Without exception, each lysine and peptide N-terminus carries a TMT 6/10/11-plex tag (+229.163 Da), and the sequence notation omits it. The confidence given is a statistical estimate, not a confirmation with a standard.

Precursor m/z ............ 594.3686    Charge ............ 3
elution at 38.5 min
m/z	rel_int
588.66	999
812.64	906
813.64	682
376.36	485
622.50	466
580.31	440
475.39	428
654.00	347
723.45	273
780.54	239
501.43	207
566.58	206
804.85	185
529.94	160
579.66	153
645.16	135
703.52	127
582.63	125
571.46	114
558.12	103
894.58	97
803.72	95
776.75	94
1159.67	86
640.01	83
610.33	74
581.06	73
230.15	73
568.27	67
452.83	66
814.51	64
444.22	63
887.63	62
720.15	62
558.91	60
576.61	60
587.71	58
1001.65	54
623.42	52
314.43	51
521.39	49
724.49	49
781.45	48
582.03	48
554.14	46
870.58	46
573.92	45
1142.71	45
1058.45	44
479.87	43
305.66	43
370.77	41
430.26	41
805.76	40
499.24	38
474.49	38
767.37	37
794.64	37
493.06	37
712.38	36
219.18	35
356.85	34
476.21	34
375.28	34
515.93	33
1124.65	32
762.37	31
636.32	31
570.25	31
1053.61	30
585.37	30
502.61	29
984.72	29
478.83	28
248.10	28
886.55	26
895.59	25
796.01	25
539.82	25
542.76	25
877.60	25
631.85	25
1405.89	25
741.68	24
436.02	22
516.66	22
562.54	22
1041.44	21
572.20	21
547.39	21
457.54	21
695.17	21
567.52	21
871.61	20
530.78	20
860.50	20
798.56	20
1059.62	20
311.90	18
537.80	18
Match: LRQIFNGTFVK (prob. 99%)
Modified residues: only the fixed ones | Molecular formula: C78[13C]8H139N19[15N]2O19 | Precursor mass error: +4.2 ppm | Intensity explained: 50% | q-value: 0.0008 | Species: Homo sapiens | Order taken from the database: R2-F5
Ions assigned: 376.36 is y(1); 475.39 is y(2); 622.50 is y(3); 723.45 is y(4); 780.54 is y(5); 894.58 is y(6); 720.15 is y(10)²⁺; 887.63 is b(5); 1001.65 is b(6); 501.43 is b(6)²⁺; 529.94 is b(7)²⁺; 1159.67 is b(8); 580.31 is b(8)²⁺; 654.00 is b(9)²⁺; 1405.89 is b(10); 703.52 is b(10)²⁺; 571.46 is b(8)-H2O²⁺; 645.16 is b(9)-H2O²⁺; 588.66 is p-H2O³⁺; 476.21 is y(2) isotope; 623.42 is y(3) isotope; 724.49 is y(4) isotope; 781.45 is y(5) isotope; 895.59 is y(6) isotope

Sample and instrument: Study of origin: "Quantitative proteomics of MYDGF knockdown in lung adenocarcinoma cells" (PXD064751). Sample source (organism): Homo sapiens. Proteins were subjected to digestion with trypsin. Instrument: Orbitrap Fusion Lumos, CID. Fragments were measured at unit resolution, so match them within 0.5 m/z.